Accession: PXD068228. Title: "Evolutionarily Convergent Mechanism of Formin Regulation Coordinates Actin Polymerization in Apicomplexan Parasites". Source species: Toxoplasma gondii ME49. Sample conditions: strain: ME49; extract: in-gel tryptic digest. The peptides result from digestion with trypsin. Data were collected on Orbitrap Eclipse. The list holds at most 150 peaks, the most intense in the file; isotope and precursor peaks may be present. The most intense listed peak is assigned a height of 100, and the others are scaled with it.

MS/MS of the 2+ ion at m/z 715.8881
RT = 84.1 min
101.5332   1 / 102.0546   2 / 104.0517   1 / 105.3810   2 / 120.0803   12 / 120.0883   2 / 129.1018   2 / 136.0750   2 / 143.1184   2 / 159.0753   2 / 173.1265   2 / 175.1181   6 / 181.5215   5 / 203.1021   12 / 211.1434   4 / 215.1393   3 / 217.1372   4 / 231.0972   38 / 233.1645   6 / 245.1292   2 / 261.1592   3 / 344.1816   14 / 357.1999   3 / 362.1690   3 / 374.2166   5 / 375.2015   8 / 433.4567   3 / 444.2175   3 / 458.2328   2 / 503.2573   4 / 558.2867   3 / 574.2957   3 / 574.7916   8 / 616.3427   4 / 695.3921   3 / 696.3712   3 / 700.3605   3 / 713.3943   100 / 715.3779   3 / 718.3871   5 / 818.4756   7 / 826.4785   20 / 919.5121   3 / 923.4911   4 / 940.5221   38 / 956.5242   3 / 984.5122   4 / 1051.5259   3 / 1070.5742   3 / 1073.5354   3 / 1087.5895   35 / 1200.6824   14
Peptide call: TELFNLPIEAQR (confidence 0.99)
Modifications: none | Chemical formula: C64H103N17O20 | Calculated mass: 1429.7565 Da | Intensity explained: 80% | Observed mass: 1429.762 Da | Residues whose order the peaks leave open: T1-E2, A10-Q11
Interpreted peaks: 713.3943 y6 | 940.5221 y8 | 231.0972 b2 | 1087.5895 y9 | 826.4785 y7 | 344.1816 b3 | 1200.6824 y10 | 203.1021 a2 | 120.0803 immonium F | 375.2015 int. LFN | 175.1181 y1 | 233.1645 int. LF-CO | 374.2166 y3 | 923.4911 y8-NH3 | 616.3427 y5 | 503.2573 y4 | 211.1434 int. LP | 261.1592 int. LF | 357.1999 y6++ | 696.3712 y6-NH3 | 700.3605 b6-H2O | 1070.5742 y9-NH3 | 695.3921 y6-H2O | 102.0546 immonium E